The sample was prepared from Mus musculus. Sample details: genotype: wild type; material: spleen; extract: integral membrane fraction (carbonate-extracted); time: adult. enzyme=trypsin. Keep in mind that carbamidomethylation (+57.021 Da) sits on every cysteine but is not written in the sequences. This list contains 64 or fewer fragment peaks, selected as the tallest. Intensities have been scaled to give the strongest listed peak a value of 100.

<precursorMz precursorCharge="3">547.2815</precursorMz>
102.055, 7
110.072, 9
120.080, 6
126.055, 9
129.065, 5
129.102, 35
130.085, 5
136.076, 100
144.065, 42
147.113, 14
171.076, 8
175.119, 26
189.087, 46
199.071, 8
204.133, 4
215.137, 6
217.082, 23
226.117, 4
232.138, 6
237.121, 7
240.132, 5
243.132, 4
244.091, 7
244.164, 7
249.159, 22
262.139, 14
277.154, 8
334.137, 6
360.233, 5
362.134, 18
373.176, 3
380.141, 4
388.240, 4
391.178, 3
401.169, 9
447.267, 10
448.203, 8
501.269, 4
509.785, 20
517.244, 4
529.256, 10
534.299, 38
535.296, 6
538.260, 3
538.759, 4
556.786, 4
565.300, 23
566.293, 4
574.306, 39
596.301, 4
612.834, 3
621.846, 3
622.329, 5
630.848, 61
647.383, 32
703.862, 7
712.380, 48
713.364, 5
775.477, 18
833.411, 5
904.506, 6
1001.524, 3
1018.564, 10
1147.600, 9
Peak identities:
175.119  y1 +R
360.233  y3 +GK
447.267  y4 +S
534.299  y5 +S
647.383  y6 +L
775.477  y7 +K
388.240  y7²⁺
1018.564  y9 +NE
509.785  y9²⁺
1147.600  y10 +E
574.306  y10²⁺
630.848  y11²⁺ +L
712.380  y12²⁺ +Y
217.082  b2 +DT
380.141  b3 +Y
501.269  y9-NH3²⁺
565.300  y10-H2O²⁺
621.846  y11-H2O²⁺
622.329  y11-NH3²⁺
703.862  y12-NH3²⁺
199.071  b2-H2O
362.134  b3-H2O
189.087  a2
215.137  int(LE-CO)
243.132  int(LE)
244.091  int(EN)
249.159  int(YL-CO)
277.154  int(YL)
102.055  imm(E)
136.076  imm(Y)
Likeliest peptide: DTYLENEKLSSGKR (firm, 99%)
Theoretical neutral mass: 1638.8213 Da
Cleavages seen: 10 of 13
Observed mass: 1638.823 Da